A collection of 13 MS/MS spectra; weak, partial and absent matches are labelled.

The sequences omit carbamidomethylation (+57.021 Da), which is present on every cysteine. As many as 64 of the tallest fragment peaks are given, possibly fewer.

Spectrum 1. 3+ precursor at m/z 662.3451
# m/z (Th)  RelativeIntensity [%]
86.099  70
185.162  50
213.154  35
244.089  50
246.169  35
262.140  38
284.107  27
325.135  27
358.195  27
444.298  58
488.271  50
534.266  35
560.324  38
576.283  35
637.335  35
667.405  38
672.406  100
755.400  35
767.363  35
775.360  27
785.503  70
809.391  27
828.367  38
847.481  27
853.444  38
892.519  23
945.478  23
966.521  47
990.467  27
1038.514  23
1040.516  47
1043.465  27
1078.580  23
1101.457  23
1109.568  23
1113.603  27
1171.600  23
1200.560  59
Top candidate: VLFPGCTPPACLLDGLVR
Estimated confidence: 90%
Precursor mass error: -7.0 ppm | Explained intensity: 33% | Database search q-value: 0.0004
Matched peaks:
Imm-L/I	86.099
a2	185.162
y4	444.298
y6	672.406
y7	785.503
b10	1040.516
y10	1113.603
b11	1200.560

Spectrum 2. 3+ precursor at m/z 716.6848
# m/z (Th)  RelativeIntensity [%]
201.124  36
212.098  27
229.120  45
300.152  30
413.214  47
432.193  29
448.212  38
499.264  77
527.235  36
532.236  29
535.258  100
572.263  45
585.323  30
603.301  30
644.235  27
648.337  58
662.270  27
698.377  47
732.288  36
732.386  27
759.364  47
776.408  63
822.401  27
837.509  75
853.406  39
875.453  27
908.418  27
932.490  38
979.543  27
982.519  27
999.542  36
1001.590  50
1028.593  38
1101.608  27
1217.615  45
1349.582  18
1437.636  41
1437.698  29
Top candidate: DLAQAVLSDSESGVQLSGSER
Estimated confidence: 90%
Precursor mass error: -0.8 ppm | Explained intensity: 31% | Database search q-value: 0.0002
Matched peaks:
a2	201.124
b2	229.120
b3	300.152
y4	448.212
y5	535.258
y6	648.337
y7-NH3	759.364
y8	875.453
y9	932.490
y14	1437.636

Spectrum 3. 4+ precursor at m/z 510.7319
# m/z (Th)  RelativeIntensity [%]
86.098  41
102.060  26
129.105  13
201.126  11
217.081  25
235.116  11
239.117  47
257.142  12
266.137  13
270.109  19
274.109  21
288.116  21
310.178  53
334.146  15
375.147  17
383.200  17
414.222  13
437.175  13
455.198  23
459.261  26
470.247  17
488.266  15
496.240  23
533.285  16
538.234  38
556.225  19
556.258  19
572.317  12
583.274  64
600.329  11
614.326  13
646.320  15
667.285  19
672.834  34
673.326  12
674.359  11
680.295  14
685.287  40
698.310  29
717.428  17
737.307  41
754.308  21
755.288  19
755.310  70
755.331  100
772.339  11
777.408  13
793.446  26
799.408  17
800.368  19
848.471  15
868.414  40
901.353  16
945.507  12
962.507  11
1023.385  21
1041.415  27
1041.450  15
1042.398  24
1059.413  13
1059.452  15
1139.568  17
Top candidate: THTDTESEASILGDSGEYK
Estimated confidence: 99%
Precursor mass error: +0.9 ppm | Explained intensity: 50% | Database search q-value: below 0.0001
Matched peaks:
Imm-L/I	86.098
internal-SI	201.126
b2	239.117
y2	310.178
b6-H2O^2+	334.146
b4-H2O	437.175
b4	455.198
y4	496.240
b5-H2O	538.234
b5	556.225
y5	583.274
b6-H2O	667.285
y6-H2O	680.295
b6	685.287
y6	698.310
y7-H2O	737.307
b7-H2O	754.308
y7	755.331
y8	868.414
b8	901.353
b10-H2O	1041.415
b10	1059.413
y11	1139.568

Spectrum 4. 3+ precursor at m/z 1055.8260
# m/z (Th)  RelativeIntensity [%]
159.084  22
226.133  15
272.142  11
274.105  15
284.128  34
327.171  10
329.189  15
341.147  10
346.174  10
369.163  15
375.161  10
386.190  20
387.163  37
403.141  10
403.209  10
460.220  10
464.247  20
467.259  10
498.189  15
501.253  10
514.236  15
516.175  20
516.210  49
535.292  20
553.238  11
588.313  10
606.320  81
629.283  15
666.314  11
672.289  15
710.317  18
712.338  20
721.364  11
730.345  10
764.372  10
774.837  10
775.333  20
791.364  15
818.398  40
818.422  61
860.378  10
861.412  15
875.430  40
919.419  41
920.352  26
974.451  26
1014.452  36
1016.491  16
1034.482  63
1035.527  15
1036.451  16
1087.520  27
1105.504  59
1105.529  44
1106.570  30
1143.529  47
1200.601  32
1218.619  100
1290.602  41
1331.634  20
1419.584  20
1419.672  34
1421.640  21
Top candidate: [Acetyl]-ASADELTFHEFEEATNLLADTPDAATTSR
Estimated confidence: 90%
Precursor mass error: +4.4 ppm | Explained intensity: 40% | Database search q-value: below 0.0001
Matched peaks:
internal-SAD	274.105
y3-NH3	346.174
y9^2+	460.220
y4	464.247
b5-H2O	498.189
y5	535.292
y6-H2O	588.313
y6	606.320
b6	629.283
b12^2+	710.317
b13^2+	774.837
y8	818.398
b17^2+	974.451
b9	1014.452
y10	1034.482
y11-H2O	1087.520
y11	1105.504
y12-H2O	1200.601
y12	1218.619
b12	1419.584

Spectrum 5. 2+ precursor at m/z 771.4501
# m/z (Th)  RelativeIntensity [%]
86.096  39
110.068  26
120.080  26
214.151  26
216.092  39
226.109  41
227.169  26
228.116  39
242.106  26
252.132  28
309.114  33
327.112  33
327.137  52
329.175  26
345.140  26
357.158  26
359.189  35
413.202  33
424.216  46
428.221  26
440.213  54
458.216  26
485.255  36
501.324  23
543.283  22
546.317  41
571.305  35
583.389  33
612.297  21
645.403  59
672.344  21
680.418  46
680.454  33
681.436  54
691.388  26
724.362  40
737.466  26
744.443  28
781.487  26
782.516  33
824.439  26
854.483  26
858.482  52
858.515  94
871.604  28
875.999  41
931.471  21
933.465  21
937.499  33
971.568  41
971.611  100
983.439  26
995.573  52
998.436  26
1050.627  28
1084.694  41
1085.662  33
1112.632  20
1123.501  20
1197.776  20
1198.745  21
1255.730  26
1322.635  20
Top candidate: ESQLLLNVVSQLAK
Estimated confidence: 90%
Precursor mass error: +2.1 ppm | Explained intensity: 18% | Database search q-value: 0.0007
Matched peaks:
Imm-L/I	86.096
b3	345.140
b4-H2O	440.213
b4	458.216
y5	546.317
b5	571.305
y6	645.403
y8	858.515
y11	1197.776

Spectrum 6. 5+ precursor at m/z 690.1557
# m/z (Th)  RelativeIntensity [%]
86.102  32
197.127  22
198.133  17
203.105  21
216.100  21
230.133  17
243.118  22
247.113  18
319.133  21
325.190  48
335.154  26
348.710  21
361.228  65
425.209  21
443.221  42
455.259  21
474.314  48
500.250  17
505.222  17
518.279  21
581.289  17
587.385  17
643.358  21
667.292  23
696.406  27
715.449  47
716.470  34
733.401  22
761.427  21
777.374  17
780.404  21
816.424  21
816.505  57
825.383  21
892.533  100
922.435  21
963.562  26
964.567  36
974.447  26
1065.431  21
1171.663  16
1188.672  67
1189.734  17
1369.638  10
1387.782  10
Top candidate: SGSISYTELQQALSQMGYNLSPQFTQLLVSR
Estimated confidence: 60%
Matched peaks:
y5	587.385
y6	715.449
y7	816.505
y8	963.562
y10-NH3	1171.663
y10	1188.672

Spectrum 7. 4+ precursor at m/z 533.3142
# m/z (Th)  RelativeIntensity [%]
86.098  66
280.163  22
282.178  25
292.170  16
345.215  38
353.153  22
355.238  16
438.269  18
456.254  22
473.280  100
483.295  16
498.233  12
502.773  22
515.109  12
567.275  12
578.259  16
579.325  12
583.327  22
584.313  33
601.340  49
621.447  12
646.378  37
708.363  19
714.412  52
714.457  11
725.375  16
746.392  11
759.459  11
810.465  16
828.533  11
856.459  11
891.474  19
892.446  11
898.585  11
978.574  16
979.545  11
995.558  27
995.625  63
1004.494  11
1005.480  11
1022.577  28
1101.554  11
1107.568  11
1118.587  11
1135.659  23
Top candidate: QIIQQNPSLLPALLQQIGR
Estimated confidence: 90%
Precursor mass error: -2.1 ppm | Explained intensity: 50% | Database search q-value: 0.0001
Matched peaks:
Imm-L/I	86.098
b3	355.238
y4-NH3	456.254
y4	473.280
b4	483.295
y5-NH3	584.313
y5	601.340
y12-NH3^2+	646.378
b6-NH3	708.363
y6	714.412
b8-H2O	891.474
b8-NH3	892.446
y9-NH3	978.574
b9	1022.577
b10	1135.659

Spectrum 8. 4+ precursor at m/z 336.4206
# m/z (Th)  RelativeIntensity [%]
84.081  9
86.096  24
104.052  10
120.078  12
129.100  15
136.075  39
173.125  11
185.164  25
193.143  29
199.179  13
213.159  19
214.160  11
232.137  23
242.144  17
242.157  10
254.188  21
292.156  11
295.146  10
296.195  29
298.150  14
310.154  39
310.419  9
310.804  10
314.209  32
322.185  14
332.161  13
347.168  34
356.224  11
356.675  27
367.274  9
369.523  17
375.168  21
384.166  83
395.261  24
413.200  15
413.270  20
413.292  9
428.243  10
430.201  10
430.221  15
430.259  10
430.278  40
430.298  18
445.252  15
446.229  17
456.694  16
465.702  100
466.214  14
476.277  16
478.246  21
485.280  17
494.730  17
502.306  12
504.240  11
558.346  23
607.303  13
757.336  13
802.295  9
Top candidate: LVTVYCEHGHK
Estimated confidence: 95%
Precursor mass error: +2.5 ppm | Explained intensity: 44% | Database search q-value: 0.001
Matched peaks:
Imm-K-NH3	84.081
Imm-L/I	86.096
Imm-Y	136.075
a2	185.164
b2	213.159
y5-H2O^2+	295.146
b3-H2O	296.195
y7^3+	310.804
b3	314.209
parent-NH3^4+	332.161
y6-H2O^2+	375.168
y6^2+	384.166
b4-H2O	395.261
b4	413.270
y7-H2O^2+	456.694
y7^2+	465.702
y4	478.246
y5	607.303

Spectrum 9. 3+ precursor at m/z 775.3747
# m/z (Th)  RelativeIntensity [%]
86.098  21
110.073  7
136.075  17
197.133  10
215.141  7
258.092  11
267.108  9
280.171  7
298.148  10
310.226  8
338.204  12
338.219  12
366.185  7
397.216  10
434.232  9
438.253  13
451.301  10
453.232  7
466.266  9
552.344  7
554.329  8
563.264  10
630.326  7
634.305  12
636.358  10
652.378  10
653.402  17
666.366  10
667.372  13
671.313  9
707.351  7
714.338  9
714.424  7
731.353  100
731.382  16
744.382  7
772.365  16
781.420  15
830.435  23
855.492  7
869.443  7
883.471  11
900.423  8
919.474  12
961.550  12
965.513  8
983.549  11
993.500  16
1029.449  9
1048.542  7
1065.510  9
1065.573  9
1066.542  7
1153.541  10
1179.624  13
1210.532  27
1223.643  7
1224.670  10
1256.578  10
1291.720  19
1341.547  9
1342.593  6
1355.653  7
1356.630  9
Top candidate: QAGLLAVMAQMGCYVPAEVCR
Estimated confidence: 98%
Precursor mass error: +3.3 ppm | Explained intensity: 43% | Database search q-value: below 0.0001
Matched peaks:
Imm-L/I	86.098
Imm-Y	136.075
y6^2+	366.185
internal-VPAE	397.216
y3	434.232
b5-NH3	466.266
b6	554.329
y4	563.264
y5	634.305
b7	653.402
y6-NH3	714.338
y6	731.353
y7	830.435
b9	855.492
b10-H2O	965.513
b10	983.549
y8	993.500
y9	1153.541
y10	1210.532

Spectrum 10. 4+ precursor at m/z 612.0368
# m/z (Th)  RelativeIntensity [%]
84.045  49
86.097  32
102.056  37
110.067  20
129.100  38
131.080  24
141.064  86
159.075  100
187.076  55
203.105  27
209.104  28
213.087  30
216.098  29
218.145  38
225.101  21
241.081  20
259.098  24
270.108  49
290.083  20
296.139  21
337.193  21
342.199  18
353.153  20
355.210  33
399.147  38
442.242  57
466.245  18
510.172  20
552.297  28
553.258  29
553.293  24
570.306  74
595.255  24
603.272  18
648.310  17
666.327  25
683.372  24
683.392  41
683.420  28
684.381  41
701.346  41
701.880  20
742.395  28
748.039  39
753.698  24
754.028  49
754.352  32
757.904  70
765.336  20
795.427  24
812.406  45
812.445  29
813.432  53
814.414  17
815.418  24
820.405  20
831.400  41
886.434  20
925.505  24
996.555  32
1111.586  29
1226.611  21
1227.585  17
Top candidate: GEGTEEAECKKDDALELQSHAK
Estimated confidence: 90%
Precursor mass error: +2.3 ppm | Explained intensity: 40% | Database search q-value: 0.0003
Matched peaks:
Imm-E-H2O	84.045
Imm-L/I	86.097
Imm-E	102.056
a2	159.075
b2	187.076
a3	216.098
internal-SHA	296.139
y6^2+	342.199
y3	355.210
y4	442.242
internal-LQSH	466.245
y5-H2O	552.297
y5	570.306
y6	683.392
y20^3+	753.698
y20^3+ iso1	754.028
y7	812.445
y15^2+	886.434
y8	925.505
y9	996.555
y10	1111.586
y11	1226.611

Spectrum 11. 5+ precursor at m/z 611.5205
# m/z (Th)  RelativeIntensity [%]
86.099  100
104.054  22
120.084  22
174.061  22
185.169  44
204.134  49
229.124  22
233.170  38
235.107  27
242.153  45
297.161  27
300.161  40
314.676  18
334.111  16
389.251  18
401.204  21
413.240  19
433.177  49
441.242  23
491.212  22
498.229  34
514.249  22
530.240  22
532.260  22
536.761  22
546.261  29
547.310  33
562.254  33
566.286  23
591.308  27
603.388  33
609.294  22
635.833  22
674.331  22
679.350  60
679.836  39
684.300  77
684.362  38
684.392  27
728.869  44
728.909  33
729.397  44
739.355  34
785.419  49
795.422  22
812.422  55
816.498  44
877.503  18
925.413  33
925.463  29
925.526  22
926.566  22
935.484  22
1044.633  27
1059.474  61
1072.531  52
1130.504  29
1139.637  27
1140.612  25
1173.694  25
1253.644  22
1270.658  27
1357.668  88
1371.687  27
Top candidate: IQPGSQQADFLDALIVSMDVIQHETIGK
Estimated confidence: 90%
Precursor mass error: +4.0 ppm | Explained intensity: 40% | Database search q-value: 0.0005
Matched peaks:
Imm-L/I	86.099
Imm-M	104.054
Imm-F	120.084
y2	204.134
b2	242.153
internal-ETIG	401.204
internal-LDAL	413.240
internal-VSMD	433.177
internal-DFLD	491.212
internal-PGSQQ	498.229
y5	547.310
y11^2+	635.833
y12^2+	679.350
y6	684.362
y13^2+	728.869
y14^2+	785.419
y7	812.422
y8	925.526
y11-NH3	1253.644
y11	1270.658
y12	1357.668

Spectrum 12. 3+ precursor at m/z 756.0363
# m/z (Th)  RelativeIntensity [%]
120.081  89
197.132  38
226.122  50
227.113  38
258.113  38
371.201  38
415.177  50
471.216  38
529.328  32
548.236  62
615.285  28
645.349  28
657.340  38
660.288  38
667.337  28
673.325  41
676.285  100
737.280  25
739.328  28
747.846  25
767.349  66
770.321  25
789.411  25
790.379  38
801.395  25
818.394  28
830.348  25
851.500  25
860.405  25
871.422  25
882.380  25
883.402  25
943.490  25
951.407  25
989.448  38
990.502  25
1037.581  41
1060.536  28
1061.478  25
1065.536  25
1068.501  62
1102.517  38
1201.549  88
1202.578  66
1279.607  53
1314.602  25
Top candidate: FVPLTSICFPDSLLQDEER
Estimated confidence: 60%
Matched peaks:
Imm-F	120.081
y4	548.236
b6	645.349
y5	676.285
b9	1065.536
y10	1201.549

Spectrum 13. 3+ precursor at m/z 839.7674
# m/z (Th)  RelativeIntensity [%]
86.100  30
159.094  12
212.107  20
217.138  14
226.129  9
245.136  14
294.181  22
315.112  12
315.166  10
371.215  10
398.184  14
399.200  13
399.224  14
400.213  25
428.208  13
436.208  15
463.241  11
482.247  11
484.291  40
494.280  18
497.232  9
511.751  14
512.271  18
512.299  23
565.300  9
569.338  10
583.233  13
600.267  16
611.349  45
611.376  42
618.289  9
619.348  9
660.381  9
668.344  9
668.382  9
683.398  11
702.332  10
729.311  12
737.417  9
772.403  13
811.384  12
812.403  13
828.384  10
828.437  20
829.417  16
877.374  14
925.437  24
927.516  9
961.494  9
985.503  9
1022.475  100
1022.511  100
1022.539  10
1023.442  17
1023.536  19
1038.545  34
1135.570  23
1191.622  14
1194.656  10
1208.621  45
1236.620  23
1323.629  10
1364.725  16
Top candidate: GVPGPFLVCGPLSTLPNWMAEFK
Estimated confidence: 90%
Precursor mass error: +8.2 ppm | Explained intensity: 29% | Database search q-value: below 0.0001
Matched peaks:
Imm-L/I	86.100
Imm-W	159.094
y2	294.181
internal-PNW	398.184
y8^2+	511.751
internal-PNWMA	600.267
b7	668.382
internal-PNWMAE	729.311
y6	811.384
y7	925.437
y8	1022.475
y9	1135.570
b12	1194.656
y10	1236.620
y11	1323.629
b14-H2O	1364.725

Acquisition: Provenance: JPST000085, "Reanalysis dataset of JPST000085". Organism: Homo sapiens. Deep single-shot proteome profiling of a human induced pluripotent stem cell line using a two-meter monolithic silica C18 capillary column without prefractionation. There are no experimental groups; runs appear to be repeated analyses of three samples. Protease for the digest: trypsin. Instrument | TripleTOF 5600.